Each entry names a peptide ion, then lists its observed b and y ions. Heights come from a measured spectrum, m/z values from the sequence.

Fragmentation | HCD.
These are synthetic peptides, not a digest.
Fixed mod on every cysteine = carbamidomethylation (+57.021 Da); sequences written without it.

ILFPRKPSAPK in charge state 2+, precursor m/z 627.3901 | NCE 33
productMz:147.113 i:22 label:y_1
productMz:227.175 i:13 label:b_2
productMz:244.166 i:31 label:y_2
productMz:315.203 i:4 label:y_3
productMz:440.772 i:7 label:y_8^2
productMz:499.287 i:2 label:y_5
productMz:514.306 i:18 label:y_9^2
productMz:570.848 i:7 label:y_10^2
productMz:627.398 i:100 label:b_5
productMz:880.536 i:17 label:y_8
productMz:1010.615 i:20 label:b_9
productMz:1027.605 i:10 label:y_9

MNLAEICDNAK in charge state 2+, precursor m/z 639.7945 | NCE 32
productMz:147.113 i:25 label:y_1
productMz:218.150 i:3 label:y_2
productMz:246.091 i:100 label:b_2
productMz:332.193 i:11 label:y_3
productMz:359.175 i:34 label:b_3
productMz:430.212 i:7 label:b_4
productMz:447.220 i:11 label:y_4
productMz:607.250 i:36 label:y_5
productMz:720.334 i:38 label:y_6
productMz:849.377 i:61 label:y_7
productMz:920.414 i:78 label:y_8
productMz:1033.498 i:34 label:y_9
productMz:1147.541 i:9 label:y_10

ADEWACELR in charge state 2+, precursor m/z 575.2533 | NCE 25
productMz:175.119 i:10 label:y_1
productMz:187.071 i:35 label:b_2
productMz:288.203 i:11 label:y_2
productMz:289.142 i:1 label:y_4^2
productMz:316.114 i:30 label:b_3
productMz:324.660 i:5 label:y_5^2
productMz:417.246 i:13 label:y_3
productMz:417.700 i:11 label:y_6^2
productMz:482.221 i:6 label:y_7^2
productMz:502.193 i:14 label:b_4
productMz:539.735 i:3 label:y_8^2
productMz:573.230 i:8 label:b_5
productMz:577.276 i:55 label:y_4
productMz:648.313 i:100 label:y_5
productMz:733.261 i:1 label:b_6
productMz:834.393 i:49 label:y_6
productMz:862.304 i:1 label:b_7
productMz:963.435 i:13 label:y_7
productMz:975.388 i:1 label:b_8
productMz:1078.462 i:2 label:y_8

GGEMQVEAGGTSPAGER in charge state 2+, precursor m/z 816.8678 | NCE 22
productMz:115.050 i:2 label:b_2
productMz:175.119 i:7 label:y_1
productMz:244.093 i:14 label:b_3
productMz:304.162 i:2 label:y_2
productMz:361.183 i:10 label:y_3
productMz:375.133 i:13 label:b_4
productMz:432.220 i:2 label:y_4
productMz:503.192 i:26 label:b_5
productMz:529.273 i:39 label:y_5
productMz:602.260 i:48 label:b_6
productMz:616.305 i:29 label:y_6
productMz:629.805 i:12 label:y_13^2
productMz:695.325 i:13 label:y_14^2
productMz:717.353 i:15 label:y_7
productMz:731.303 i:31 label:b_7
productMz:774.374 i:31 label:y_8
productMz:802.340 i:50 label:b_8
productMz:831.396 i:100 label:y_9
productMz:859.361 i:18 label:b_9
productMz:902.433 i:66 label:y_10
productMz:916.383 i:8 label:b_10
productMz:1017.431 i:14 label:b_11
productMz:1031.475 i:98 label:y_11
productMz:1104.463 i:12 label:b_12
productMz:1130.544 i:48 label:y_12
productMz:1258.602 i:15 label:y_13
productMz:1272.552 i:6 label:b_14
productMz:1389.643 i:1 label:y_14
productMz:1458.617 i:4 label:b_16

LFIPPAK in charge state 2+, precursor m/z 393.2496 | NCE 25
productMz:147.113 i:8 label:y_1
productMz:206.631 i:2 label:y_4^2
productMz:218.150 i:1 label:y_2
productMz:261.160 i:49 label:b_2
productMz:263.173 i:3 label:y_5^2
productMz:315.203 i:12 label:y_3
productMz:374.244 i:2 label:b_3
productMz:412.255 i:100 label:y_4
productMz:471.297 i:1 label:b_4
productMz:525.340 i:50 label:y_5
productMz:672.408 i:16 label:y_6

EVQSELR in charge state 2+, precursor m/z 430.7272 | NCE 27
productMz:175.119 i:17 label:y_1
productMz:229.118 i:9 label:b_2
productMz:252.642 i:1 label:y_4^2
productMz:288.203 i:26 label:y_2
productMz:316.672 i:10 label:y_5^2
productMz:357.177 i:2 label:b_3
productMz:366.206 i:4 label:y_6^2
productMz:417.246 i:19 label:y_3
productMz:504.278 i:100 label:y_4
productMz:632.336 i:71 label:y_5
productMz:731.405 i:1 label:y_6

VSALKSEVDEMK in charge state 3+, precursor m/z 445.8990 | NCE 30
productMz:147.113 i:32 label:y_1
productMz:187.108 i:15 label:b_2
productMz:278.153 i:25 label:y_2
productMz:407.196 i:6 label:y_3
productMz:483.234 i:30 label:y_8^2
productMz:522.223 i:6 label:y_4
productMz:539.776 i:23 label:y_9^2
productMz:575.295 i:28 label:y_10^2
productMz:618.811 i:100 label:y_11^2
productMz:621.291 i:7 label:y_5
productMz:750.334 i:5 label:y_6
productMz:837.366 i:67 label:y_7
productMz:965.461 i:33 label:y_8

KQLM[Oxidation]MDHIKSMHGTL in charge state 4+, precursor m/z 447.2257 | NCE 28
productMz:132.102 i:72 label:y_1
productMz:233.150 i:9 label:y_2
productMz:257.161 i:3 label:b_2
productMz:259.144 i:3 label:b_4^2
productMz:341.852 i:3 label:y_9^3
productMz:370.245 i:18 label:b_3
productMz:387.202 i:7 label:y_7^2
productMz:443.744 i:11 label:y_8^2
productMz:450.707 i:12 label:b_7^2
productMz:499.577 i:9 label:b_12^3
productMz:507.249 i:6 label:b_8^2
productMz:510.581 i:7 label:y_13^3
productMz:512.274 i:13 label:y_9^2
productMz:517.280 i:6 label:b_4
productMz:518.584 i:20 label:b_13^3
productMz:552.267 i:100 label:b_14^3
productMz:553.267 i:24 label:y_14^3
productMz:558.270 i:12 label:y_5
productMz:569.787 i:9 label:y_10^2
productMz:635.308 i:15 label:y_11^2
productMz:648.321 i:4 label:b_5
productMz:708.825 i:6 label:y_12^2
productMz:763.348 i:8 label:b_6

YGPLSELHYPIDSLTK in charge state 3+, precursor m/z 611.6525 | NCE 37
productMz:147.113 i:25 label:y_1
productMz:221.092 i:18 label:b_2
productMz:248.160 i:39 label:y_2
productMz:318.145 i:6 label:b_3
productMz:361.245 i:7 label:y_3
productMz:387.224 i:15 label:y_7^2
productMz:448.277 i:27 label:y_4
productMz:468.755 i:2 label:y_8^2
productMz:537.285 i:12 label:y_9^2
productMz:563.304 i:19 label:y_5
productMz:593.827 i:5 label:y_10^2
productMz:658.348 i:2 label:y_11^2
productMz:676.388 i:8 label:y_6
productMz:701.864 i:15 label:y_12^2
productMz:758.406 i:11 label:y_13^2
productMz:773.440 i:100 label:y_7
productMz:806.933 i:11 label:y_14^2
productMz:835.443 i:7 label:y_15^2
productMz:897.446 i:12 label:b_8
productMz:936.504 i:37 label:y_8
productMz:1073.563 i:15 label:y_9
productMz:1186.647 i:4 label:y_10
productMz:1315.689 i:1 label:y_11
productMz:1402.721 i:3 label:y_12

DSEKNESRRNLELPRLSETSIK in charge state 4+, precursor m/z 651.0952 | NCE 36
productMz:147.113 i:100 label:y_1
productMz:203.066 i:5 label:b_2
productMz:260.197 i:14 label:y_2
productMz:347.229 i:4 label:y_3
productMz:448.277 i:5 label:y_4
productMz:486.903 i:2 label:b_12^3
productMz:551.765 i:5 label:b_9^2
productMz:572.340 i:10 label:y_10^2
productMz:574.247 i:2 label:b_5
productMz:608.787 i:3 label:b_10^2
productMz:608.982 i:7 label:b_15^3
productMz:633.697 i:5 label:y_16^3
productMz:636.862 i:2 label:y_11^2
productMz:664.351 i:6 label:y_6
productMz:675.687 i:3 label:b_17^3
productMz:703.289 i:2 label:b_6
productMz:714.726 i:6 label:y_18^3
productMz:718.701 i:22 label:b_18^3
productMz:729.850 i:12 label:b_12^2
productMz:750.425 i:2 label:y_13^2
productMz:752.384 i:22 label:b_19^3
productMz:777.435 i:4 label:y_7
productMz:781.395 i:93 label:b_20^3
productMz:800.438 i:5 label:y_20^3
productMz:819.089 i:29 label:b_21^3
productMz:1171.588 i:2 label:b_20^2

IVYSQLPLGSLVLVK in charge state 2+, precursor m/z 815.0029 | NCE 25
productMz:147.113 i:3 label:y_1
productMz:213.160 i:13 label:b_2
productMz:246.181 i:2 label:y_2
productMz:359.265 i:4 label:y_3
productMz:376.223 i:6 label:b_3
productMz:458.334 i:2 label:y_4
productMz:463.255 i:3 label:b_4
productMz:463.308 i:1 label:y_9^2
productMz:519.850 i:1 label:y_10^2
productMz:571.418 i:1 label:y_5
productMz:583.879 i:1 label:y_11^2
productMz:591.314 i:14 label:b_5
productMz:627.395 i:1 label:y_12^2
productMz:658.450 i:1 label:y_6
productMz:704.398 i:21 label:b_6
productMz:708.927 i:11 label:y_13^2
productMz:715.471 i:5 label:y_7
productMz:758.461 i:1 label:y_14^2
productMz:801.451 i:1 label:b_7
productMz:828.555 i:2 label:y_8
productMz:914.535 i:1 label:b_8
productMz:925.608 i:100 label:y_9
productMz:971.556 i:1 label:b_9
productMz:1038.692 i:22 label:y_10
productMz:1058.588 i:1 label:b_10
productMz:1166.751 i:7 label:y_11
productMz:1171.672 i:1 label:b_11
productMz:1253.783 i:13 label:y_12
productMz:1270.741 i:2 label:b_12
productMz:1383.825 i:1 label:b_13
productMz:1416.846 i:12 label:y_13
productMz:1482.893 i:1 label:b_14
productMz:1515.915 i:1 label:y_14